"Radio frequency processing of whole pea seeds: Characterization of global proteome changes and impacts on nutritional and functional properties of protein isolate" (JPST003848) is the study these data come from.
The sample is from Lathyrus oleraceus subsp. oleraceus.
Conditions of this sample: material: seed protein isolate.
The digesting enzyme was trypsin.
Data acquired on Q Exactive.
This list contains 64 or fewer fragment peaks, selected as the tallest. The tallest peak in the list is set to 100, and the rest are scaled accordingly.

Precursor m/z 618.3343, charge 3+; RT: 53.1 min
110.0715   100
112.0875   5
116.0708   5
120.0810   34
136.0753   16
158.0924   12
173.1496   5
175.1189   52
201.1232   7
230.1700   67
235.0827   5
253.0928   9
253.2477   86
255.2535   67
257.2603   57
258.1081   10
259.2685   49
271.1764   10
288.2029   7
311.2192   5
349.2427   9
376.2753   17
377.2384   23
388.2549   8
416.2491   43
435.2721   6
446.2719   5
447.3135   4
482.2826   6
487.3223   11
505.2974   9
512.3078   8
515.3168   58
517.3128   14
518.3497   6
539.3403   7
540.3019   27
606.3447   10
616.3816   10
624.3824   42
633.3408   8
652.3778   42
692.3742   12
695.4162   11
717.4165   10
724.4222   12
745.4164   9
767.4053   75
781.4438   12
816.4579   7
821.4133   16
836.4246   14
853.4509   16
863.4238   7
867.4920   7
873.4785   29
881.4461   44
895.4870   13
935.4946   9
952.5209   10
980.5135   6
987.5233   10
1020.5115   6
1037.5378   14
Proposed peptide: [TMT6plex]-WVHDNVGAEVAASLR, near certain, 99%
Bond coverage: 13 of 14
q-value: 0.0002
Measured neutral mass: 1851.981 Da
Peak assignments: 175.12: y1, 288.20: y2, 446.27: y4, 517.31: y5, 616.38: y6, 745.42: y7, 816.46: y8, 873.48: y9, 416.25: b1, 515.32: b2, 652.38: b3, 767.41: b4, 881.45: b5, 980.51: b6, 1037.54: b7, 158.09: y1-NH3, 271.18: y2-NH3, 1020.51: b7-NH3, 388.25: a1, 487.32: a2, 624.38: a3, 853.45: a5, 952.52: a6, 201.12: int. SL, 253.09: int. HD, 258.11: int. GAE, 110.07: imm. H, 112.09: imm. R-NH3, 230.17: tag ion
Further peaks fit a co-eluting peptide: [TMT6plex]-FYLAGNHEQEFLR, 3+, precursor 618.32. Ions: 435.27: y3, 540.30: b2, 692.37: y5, 724.42: b4, 781.44: b5, 821.41: y6, 895.49: b6